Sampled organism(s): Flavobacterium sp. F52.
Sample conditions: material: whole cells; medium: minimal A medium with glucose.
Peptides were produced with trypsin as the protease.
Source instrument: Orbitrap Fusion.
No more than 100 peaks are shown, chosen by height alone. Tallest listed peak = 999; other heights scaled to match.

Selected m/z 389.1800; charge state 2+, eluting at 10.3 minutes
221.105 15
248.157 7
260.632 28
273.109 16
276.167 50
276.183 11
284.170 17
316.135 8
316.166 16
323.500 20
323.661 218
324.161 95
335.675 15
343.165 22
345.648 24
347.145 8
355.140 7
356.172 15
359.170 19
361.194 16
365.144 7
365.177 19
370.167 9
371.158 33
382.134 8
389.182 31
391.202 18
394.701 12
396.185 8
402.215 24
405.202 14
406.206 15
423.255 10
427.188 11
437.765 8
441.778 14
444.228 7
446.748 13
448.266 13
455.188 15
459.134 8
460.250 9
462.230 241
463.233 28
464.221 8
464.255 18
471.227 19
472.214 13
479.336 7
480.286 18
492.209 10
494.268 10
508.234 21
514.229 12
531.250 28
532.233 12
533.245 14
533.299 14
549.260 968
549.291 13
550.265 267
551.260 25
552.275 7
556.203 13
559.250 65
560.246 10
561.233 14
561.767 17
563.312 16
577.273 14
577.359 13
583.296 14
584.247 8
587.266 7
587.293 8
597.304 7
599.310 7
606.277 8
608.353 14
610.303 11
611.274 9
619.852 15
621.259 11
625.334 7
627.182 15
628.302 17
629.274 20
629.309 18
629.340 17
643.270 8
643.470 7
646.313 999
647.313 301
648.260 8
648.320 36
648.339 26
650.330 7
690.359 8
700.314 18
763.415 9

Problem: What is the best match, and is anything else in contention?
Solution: MPSGETR
Confidence in the match: 0.99
Lower-ranked matches: nothing close

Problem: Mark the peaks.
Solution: 646.313 -> y6, 549.260 -> y5, 647.313 -> y6 iso1, 550.265 -> y5 iso1, 462.230 -> y4, 323.661 -> y6++, 324.161 -> y6++ iso1, 276.167 -> y2, 648.320 -> y6 iso2, 389.182 -> precursor++, 463.233 -> y4 iso1, 531.250 -> y5-H2O, 628.302 -> y6-H2O, 532.233 -> y5-NH3, 316.135 -> b3, 355.140 -> b4-H2O

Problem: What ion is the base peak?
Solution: Ion y6 is the peak at m/z 646.313: the last 6 residues (PSGETR), charge 1+.

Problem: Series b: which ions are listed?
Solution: b3.

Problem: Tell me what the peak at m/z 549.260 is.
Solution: m/z 549.260 = y5; the last 5 residues (SGETR), charge 1+.